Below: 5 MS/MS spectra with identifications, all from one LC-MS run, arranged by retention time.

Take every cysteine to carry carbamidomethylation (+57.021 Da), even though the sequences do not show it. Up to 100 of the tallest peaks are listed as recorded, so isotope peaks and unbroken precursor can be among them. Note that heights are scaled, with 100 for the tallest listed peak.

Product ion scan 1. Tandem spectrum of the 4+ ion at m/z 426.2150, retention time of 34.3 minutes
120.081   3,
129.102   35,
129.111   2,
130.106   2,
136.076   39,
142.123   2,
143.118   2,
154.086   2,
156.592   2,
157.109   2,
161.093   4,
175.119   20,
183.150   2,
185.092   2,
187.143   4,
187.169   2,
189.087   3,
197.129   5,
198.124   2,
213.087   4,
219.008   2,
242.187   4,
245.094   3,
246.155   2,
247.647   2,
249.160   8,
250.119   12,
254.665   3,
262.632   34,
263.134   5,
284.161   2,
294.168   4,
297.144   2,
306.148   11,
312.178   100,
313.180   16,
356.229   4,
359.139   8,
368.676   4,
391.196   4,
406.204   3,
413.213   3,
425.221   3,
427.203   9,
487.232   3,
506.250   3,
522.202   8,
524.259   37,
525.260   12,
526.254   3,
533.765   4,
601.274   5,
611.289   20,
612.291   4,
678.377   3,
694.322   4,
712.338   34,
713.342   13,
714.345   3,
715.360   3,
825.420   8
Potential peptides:
1. LKNPM[Oxidation]NYLTSPDHR (near certain, 99%)
Explained intensity: 78%
Peaks accounted for:
R immonium 129.111
Y immonium 136.076
y2++ 156.592
y1-H2O+ 157.109
internal TS-CO 161.093
y1+ 175.119
internal SP 185.092
internal TS 189.087
internal PD 213.087
b2+ 242.187
internal PM[Oxidation] 245.094
y4++ 262.632
y4++ iso1 263.134
y2-H2O+ 294.168
y5-H2O++ 297.144
y5++ 306.148
y2+ 312.178
y2+ iso1 313.180
b3+ 356.229
internal NPM[Oxidation] 359.139
internal NYL 391.196
y7++ 413.213
internal KNPM[Oxidation] 487.232
y4-H2O+ 506.250
internal PM[Oxidation]NY 522.202
y4+ 524.259
y4+ iso1 525.260
y4+ iso2 526.254
y5+ 611.289
y5+ iso1 612.291
y6-H2O+ 694.322
y6+ 712.338
y6+ iso1 713.342
y6+ iso2 714.345
y6+ iso3 715.360
y7+ 825.420

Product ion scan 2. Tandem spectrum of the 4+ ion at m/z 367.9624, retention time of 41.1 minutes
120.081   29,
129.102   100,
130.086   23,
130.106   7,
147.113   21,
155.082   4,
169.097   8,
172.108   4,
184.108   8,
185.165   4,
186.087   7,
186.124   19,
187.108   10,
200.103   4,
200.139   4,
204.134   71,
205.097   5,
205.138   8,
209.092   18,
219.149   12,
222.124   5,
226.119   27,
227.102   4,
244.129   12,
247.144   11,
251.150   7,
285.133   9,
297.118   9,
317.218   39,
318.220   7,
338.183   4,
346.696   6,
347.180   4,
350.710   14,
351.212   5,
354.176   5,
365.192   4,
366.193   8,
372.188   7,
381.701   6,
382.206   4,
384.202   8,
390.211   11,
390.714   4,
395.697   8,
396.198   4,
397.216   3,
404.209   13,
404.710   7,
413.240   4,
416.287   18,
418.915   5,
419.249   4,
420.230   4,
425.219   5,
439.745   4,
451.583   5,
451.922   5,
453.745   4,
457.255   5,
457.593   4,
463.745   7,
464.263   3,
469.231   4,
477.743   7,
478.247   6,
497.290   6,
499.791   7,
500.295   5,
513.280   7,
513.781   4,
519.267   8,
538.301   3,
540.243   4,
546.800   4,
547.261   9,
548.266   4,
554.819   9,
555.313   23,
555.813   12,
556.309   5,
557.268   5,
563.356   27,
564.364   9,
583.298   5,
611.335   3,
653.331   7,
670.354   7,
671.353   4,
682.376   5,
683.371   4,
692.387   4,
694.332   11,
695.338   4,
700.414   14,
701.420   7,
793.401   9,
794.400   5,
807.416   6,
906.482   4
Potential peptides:
1. VDKQANLHFVIGK (near certain, 99%)
Explained intensity: 55%
Peaks accounted for:
F immonium 120.081
y1-H2O+ 129.102
y1-NH3+ 130.086
y1-H2O+ iso1 130.106
y1+ 147.113
y2-H2O+ 186.124
a2+ 187.108
y2+ 204.134
y2+ iso1 205.138
y3+ 317.218
y3+ iso1 318.220
y6++ 350.710
y6++ iso1 351.212
internal NLH 365.192
internal DKQ 372.188
internal HFV 384.202
y4+ 416.287
y11+++ 418.915
y11+++ iso1 419.249
b8++ 453.745
y12+++ 457.255
y12+++ iso1 457.593
internal LHFV 497.290
y9++ 499.791
y9++ iso1 500.295
y10-NH3++ 555.313
y10-NH3++ iso1 555.813
y10-NH3++ iso2 556.309
y5+ 563.356
y5+ iso1 564.364
y6+ 700.414
y6+ iso1 701.420
b8+ 906.482

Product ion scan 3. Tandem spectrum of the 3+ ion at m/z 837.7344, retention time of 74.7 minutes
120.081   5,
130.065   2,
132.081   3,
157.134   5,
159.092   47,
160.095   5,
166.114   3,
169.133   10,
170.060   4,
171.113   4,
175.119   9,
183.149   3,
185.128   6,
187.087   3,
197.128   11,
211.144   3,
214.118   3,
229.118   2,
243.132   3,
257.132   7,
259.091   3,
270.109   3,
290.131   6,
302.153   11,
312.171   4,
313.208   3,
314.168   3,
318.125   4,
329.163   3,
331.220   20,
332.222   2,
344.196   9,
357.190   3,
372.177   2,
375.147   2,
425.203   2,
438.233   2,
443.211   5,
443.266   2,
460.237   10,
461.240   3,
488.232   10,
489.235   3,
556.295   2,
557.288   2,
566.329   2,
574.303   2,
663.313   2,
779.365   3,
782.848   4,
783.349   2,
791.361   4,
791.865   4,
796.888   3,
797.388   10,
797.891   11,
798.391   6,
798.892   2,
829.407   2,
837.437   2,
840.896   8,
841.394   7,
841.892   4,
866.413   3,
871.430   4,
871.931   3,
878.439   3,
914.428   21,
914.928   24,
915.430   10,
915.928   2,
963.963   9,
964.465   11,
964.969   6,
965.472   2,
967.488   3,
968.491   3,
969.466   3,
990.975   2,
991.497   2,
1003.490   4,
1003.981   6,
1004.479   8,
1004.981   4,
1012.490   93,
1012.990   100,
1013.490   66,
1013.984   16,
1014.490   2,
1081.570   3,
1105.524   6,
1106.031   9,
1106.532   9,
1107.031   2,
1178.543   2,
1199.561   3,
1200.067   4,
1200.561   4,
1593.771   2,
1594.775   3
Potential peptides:
1. LGMWPVFVQEETVEYEQDRR (near certain, 99%)
Explained intensity: 81%
Peaks accounted for:
F immonium 120.081
W immonium 159.092
W immonium iso1 160.095
y2++ 166.114
internal PV-CO 169.133
b2+ 171.113
y1+ 175.119
internal PV 197.128
internal VE 229.118
internal EE 259.091
internal MW-CO 290.131
b3+ 302.153
y2-H2O+ 313.208
internal MW 318.125
y2+ 331.220
y2+ iso1 332.222
internal PVF 344.196
internal GMW 375.147
internal PVFV 443.266
a4+ 460.237
a4+ iso1 461.240
b4+ 488.232
b4+ iso1 489.235
y4-H2O+ 556.295
y4+ 574.303
y12-NH3++ 782.848
y12-NH3++ iso1 783.349
y12++ 791.361
y12++ iso1 791.865
y13++ 840.896
y13++ iso1 841.394
y13++ iso2 841.892
y6+ 866.413
y14++ 914.428
y14++ iso1 914.928
y14++ iso2 915.430
y14++ iso3 915.928
y15++ 963.963
y15++ iso1 964.465
y15++ iso2 964.969
y15++ iso3 965.472
y16-H2O++ 1003.490
y16-NH3++ 1003.981
y16-NH3++ iso1 1004.479
y16-NH3++ iso2 1004.981
y16++ 1012.490
y16++ iso1 1012.990
y16++ iso2 1013.490
y16++ iso3 1013.984
y17++ 1105.524
y17++ iso1 1106.031
y17++ iso2 1106.532
y17++ iso3 1107.031
y9-NH3+ 1178.543
y19++ 1199.561
y19++ iso1 1200.067
y19++ iso2 1200.561
Probably co-isolated: ALEELAAAFPGDGWLGSAADKYAGK, 3+, precursor 836.75. Ions: b2+ 185.128, b3+ 314.168, y4+ 438.233, b4+ 443.211, y5+ 566.329, y10+ 967.488

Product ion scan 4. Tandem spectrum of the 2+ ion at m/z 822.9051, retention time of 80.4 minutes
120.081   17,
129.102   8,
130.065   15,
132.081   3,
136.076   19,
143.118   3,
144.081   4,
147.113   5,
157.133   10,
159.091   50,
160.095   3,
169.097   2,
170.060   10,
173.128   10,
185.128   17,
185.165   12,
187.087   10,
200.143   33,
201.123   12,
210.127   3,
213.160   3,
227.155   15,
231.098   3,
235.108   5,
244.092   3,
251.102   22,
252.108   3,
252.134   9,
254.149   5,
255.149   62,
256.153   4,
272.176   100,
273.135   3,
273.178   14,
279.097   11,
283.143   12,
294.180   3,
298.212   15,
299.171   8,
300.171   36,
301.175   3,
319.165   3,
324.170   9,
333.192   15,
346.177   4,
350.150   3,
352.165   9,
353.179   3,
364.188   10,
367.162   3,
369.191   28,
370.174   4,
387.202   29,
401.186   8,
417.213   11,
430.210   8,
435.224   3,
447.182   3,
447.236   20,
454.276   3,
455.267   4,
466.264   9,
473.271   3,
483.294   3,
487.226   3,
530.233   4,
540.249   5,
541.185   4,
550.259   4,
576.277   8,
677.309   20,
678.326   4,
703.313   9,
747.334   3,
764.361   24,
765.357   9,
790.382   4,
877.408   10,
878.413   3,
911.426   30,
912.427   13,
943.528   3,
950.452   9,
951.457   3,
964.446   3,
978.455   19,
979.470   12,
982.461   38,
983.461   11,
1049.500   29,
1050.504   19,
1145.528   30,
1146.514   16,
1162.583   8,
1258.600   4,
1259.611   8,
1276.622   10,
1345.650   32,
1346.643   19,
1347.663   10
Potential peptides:
1. WLSLYAFSTENWK (near certain, 99%)
Explained intensity: 54%
Peaks accounted for:
F immonium 120.081
y1-H2O+ 129.102
Y immonium 136.076
y1+ 147.113
W immonium 159.091
W immonium iso1 160.095
internal LS-CO 173.128
internal LS 201.123
internal TE 231.098
internal YA 235.108
internal EN 244.092
a2+ 272.176
a2+ iso1 273.178
b2+ 300.171
b2+ iso1 301.175
y2+ 333.192
internal SLY-H2O 346.177
internal SLY 364.188
b3-H2O+ 369.191
b3+ 387.202
y3-NH3+ 430.210
internal SLYA 435.224
y3+ 447.236
y4+ 576.277
y6-NH3+ 747.334
y6+ 764.361
y6+ iso1 765.357
y7+ 911.426
y7+ iso1 912.427
y8-H2O+ 964.446
y8+ 982.461
y8+ iso1 983.461
y9+ 1145.528
y9+ iso1 1146.514
y10+ 1258.600
y11+ 1345.650
y11+ iso1 1346.643
y11+ iso2 1347.663

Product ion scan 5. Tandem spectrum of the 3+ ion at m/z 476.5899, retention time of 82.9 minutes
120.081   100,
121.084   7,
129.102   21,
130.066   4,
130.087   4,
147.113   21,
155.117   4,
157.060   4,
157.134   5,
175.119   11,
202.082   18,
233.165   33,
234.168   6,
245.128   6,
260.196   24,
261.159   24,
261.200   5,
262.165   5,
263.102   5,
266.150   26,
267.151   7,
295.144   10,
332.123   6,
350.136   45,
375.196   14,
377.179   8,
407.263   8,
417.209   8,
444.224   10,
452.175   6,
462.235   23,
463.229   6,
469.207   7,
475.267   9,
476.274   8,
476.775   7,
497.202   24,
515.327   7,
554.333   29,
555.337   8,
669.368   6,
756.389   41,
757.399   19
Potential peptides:
1. FLNSPLSDFFIK (near certain, 99%)
Explained intensity: 80%
Peaks accounted for:
F immonium 120.081
F immonium iso1 121.084
y1-H2O+ 129.102
y1-NH3+ 130.087
y1+ 147.113
internal NS 202.082
a2+ 233.165
a2+ iso1 234.168
y2+ 260.196
b2+ 261.159
y2+ iso1 261.200
b2+ iso1 262.165
internal DF 263.102
internal FF-CO 267.151
internal FF 295.144
internal SDF-H2O 332.123
internal SDF 350.136
b3+ 375.196
y3+ 407.263
b4-H2O+ 444.224
b4+ 462.235
internal SDFF 497.202
y4+ 554.333
y4+ iso1 555.337
y5+ 669.368
y6+ 756.389
y6+ iso1 757.399

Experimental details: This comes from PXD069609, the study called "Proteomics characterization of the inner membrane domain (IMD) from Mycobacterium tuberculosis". Organism of origin: Mycobacterium tuberculosis TBR27. Membrane domains of Mycobacterium tuberculosis were separated by sucrose density gradient into the inner membrane domain (IMD) and the conventional plasma membrane-cell wall fraction (PM-CW). Proteomes were compared in biological triplicates. A separate IP experiment used PyrD-HA to purify IMD vesicles, with wild-type as negative control. Sample details: material: inner membrane domain fraction; medium: Middlebrook 7H9 with OADC. Proteolysis was carried out with trypsin. Analysis was carried out on Q Exactive.